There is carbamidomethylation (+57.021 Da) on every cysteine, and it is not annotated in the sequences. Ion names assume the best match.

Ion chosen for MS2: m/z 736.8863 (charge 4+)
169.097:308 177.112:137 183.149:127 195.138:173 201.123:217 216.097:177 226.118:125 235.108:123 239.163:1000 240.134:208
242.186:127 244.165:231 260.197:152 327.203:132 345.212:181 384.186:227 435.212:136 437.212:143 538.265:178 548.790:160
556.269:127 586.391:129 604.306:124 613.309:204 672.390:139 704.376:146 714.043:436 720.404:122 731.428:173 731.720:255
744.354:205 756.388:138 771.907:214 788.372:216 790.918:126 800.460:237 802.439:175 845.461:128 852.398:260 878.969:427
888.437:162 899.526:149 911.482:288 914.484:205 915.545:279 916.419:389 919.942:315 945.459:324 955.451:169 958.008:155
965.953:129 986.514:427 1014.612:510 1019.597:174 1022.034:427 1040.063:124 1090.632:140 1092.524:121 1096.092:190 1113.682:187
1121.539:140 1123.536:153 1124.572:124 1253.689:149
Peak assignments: 244.165 [y2] | 345.212 [y3] | 586.391 [y5] | 915.545 [y8] | 1014.612 [y9] | 1113.682 [y10] | 216.097 [b2] | 704.376 [b6] | 1124.572 [b9] | 613.309 [b10^2] | 744.354 [b12^2] | 852.398 [b14^2] | 916.419 [b15^2] | 965.953 [b16^2] | 1123.536 [b19^2] | 327.203 [y3-H2O] | 720.404 [y13-H2O^2] | 604.306 [b10-H2O^2]
Interpretation: SQRKGFCFITFDSEQVVTDLLKTPK (confidence 0.99)
PTMs: only the fixed ones; Elemental formula: C132H210N34O40S; Matched intensity: 27%; Bonds covered: 13 of 24; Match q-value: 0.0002; From protein: RNA-binding protein squid (sqd, Q08473); Location: 174-198; Organism: Drosophila melanogaster; Precursor neutral mass: 2943.516 Da

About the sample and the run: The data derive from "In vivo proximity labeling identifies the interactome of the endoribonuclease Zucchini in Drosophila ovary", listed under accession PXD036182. Origin (species): Drosophila melanogaster. Conditions of this sample: material: ovary; extract: streptavidin-enriched biotinylated peptides. Enzymatic digestion was performed using trypsin. Acquisition details: instrument Orbitrap Eclipse, fragmentation HCD.